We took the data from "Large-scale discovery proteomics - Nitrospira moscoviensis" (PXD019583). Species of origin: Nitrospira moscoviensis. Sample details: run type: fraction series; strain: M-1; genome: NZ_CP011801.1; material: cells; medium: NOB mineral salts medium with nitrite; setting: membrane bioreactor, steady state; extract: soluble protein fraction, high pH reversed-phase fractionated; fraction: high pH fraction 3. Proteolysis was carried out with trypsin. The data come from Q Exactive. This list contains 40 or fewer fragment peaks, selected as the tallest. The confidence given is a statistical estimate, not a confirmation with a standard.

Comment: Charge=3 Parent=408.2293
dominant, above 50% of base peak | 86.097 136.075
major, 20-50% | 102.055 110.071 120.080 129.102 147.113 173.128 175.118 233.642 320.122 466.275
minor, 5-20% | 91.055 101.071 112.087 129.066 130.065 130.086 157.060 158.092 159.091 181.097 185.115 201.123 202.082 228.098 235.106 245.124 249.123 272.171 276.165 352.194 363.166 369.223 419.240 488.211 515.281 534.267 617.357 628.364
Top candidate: KSLADLEPPPR [confident]
Mods: none
Calculated mass: 1221.6717 Da
Precursor error: -4.6 ppm
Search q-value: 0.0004
From protein: Transcriptional regulator, LuxR family (NITMOv2_4457, A0A0K2GIR6)
Residues: 12-22
Protein's organism: Nitrospira moscoviensis
Precursor neutral mass: 1221.666 Da
Order not shown by the fragments: K1-D5
Ions assigned: {"86.097": "imm L/I", "466.275": "y(4)", "175.118": "y(1)", "102.055": "imm E", "233.642": "y(4) 2+", "369.223": "y(3)", "515.281": "b(5)", "272.171": "y(2)", "158.092": "y(1)-NH3", "352.194": "y(3)-NH3", "628.364": "b(6)", "112.087": "imm R-NH3", "185.115": "y(3) 2+"}